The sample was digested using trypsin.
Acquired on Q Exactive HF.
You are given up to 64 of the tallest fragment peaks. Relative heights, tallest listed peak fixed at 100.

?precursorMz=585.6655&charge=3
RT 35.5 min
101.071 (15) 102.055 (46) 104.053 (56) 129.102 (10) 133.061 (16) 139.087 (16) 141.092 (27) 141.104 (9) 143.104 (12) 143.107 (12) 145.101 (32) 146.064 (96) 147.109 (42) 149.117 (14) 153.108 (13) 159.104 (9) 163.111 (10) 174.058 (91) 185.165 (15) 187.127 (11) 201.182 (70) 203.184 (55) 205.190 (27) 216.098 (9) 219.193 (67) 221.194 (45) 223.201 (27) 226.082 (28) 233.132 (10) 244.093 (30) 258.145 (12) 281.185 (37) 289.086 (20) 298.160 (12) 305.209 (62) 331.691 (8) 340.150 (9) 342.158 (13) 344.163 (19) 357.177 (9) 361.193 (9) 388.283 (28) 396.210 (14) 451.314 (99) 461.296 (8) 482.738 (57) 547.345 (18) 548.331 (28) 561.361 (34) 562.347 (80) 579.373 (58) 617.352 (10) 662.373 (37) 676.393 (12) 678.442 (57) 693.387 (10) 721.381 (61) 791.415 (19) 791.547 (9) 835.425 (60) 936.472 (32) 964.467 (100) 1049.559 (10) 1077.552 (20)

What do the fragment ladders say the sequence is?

The precursor appears at m/z 585.6655 with charge 3+; its neutral mass is 1753.975 Da.

Reading the y ions from the C-terminus, with water plus a proton (19.018) as the start:
y1 451.314: +432.296 = K(+304.21)
y2 579.373: +128.059 = Q
y3 678.442: +99.069 = V
Subtract the last y ion from the whole peptide (MH+): 1076.54 = unidentified residues

Here is the b series, read from the N-terminus and starting from a proton (1.007):
b1 174.058: +173.051 = M with the terminal +42.01
b2 289.086: +115.028 = D
b3 721.381: +432.295 = K(+304.21)
b4 835.425: +114.044 = N
b5 964.467: +129.042 = E
b6 1077.552: +113.085 = L/I
Last b -> MH+ - H2O (whole peptide): 659.42 = unidentified residues

Peptide: (+42.01)-MDK(+304.21)NELVQK(+304.21) | calculated mass: 1753.986 Da. These steps cannot tell L from I.

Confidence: almost certain, 99%
Peak identities: 101.07 imm Q, 102.06 imm E, 104.05 imm M, 146.06 a1, 174.06 b1, 216.10 int NE-CO, 226.08 int NE-H2O, 244.09 int NE, 289.09 b2, 305.21 whole tag, 357.18 int NEL, 361.19 b3++, 451.31 y1, 482.74 b5++, 547.35 int K(+304.21)N, 548.33 int DK(+304.21), 561.36 y2-H2O, 562.35 y2-NH3, 579.37 y2, 662.37 int DK(+304.21)N, 676.39 int K(+304.21)NE, 678.44 y3, 693.39 a3, 721.38 b3, 791.42 int DK(+304.21)NE, 835.43 b4, 936.47 a5, 964.47 b5, 1049.56 a6, 1077.55 b6